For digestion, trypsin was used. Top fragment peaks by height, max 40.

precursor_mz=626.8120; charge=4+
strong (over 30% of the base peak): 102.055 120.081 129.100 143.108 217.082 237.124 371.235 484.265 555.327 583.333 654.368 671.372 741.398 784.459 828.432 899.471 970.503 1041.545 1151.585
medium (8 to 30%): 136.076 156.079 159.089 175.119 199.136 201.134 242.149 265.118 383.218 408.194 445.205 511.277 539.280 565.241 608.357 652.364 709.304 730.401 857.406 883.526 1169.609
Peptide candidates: {"TYSELDPSLSEIQAAASSAVTAHR": 0.99}
Mods: none | Chemical formula: C106H170N30O40 | Calculated monoisotopic mass: 2503.2191 Da | Precursor mass error: -0.1 ppm | Matched intensity: 58% | Backbone bonds with an ion: 13 of 23 | Residues the ladder does not order: T1-Y2, S3-D6, P7-I12, A22-H23
Fragment matches: y9 (899.47); y10 (970.50); a2 (237.12); y8 (828.43); y11 (1041.55); internal-SE (217.08); y4 (484.27); y7 (741.40); y12-H2O (1151.59); imm E (102.06); y5 (583.33); y6 (654.37); b6 (709.30); y12 (1169.61); b2 (265.12); y1 (175.12); imm Y (136.08); internal-IQ (242.15); y3 (383.22)